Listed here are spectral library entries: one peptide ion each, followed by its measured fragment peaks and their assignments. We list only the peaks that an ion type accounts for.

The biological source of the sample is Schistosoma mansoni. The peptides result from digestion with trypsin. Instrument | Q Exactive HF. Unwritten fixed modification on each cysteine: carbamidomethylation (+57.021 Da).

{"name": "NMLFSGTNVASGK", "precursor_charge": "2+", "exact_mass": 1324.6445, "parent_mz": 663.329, "Mz": [104.053, 120.081, 129.102, 147.113, 204.134, 214.118, 218.095, 229.064, 246.090, 291.166, 341.165, 342.147, 359.173, 362.201, 461.271, 733.385, 820.414, 949.469, 967.481, 1080.570], "height": [176, 298, 285, 86, 55, 55, 810, 149, 673, 231, 51, 122, 903, 347, 100, 432, 825, 231, 1000, 563], "ion": ["immonium M", "immonium F", "y1-H2O", "y1", "y2", "internal-NV", "a2", "b2-NH3", "b2", "y3", "b3-H2O", "b3-NH3", "b3", "y4", "y5", "y8", "y9", "y10-H2O", "y10", "y11"]}
Chance of being right: 99%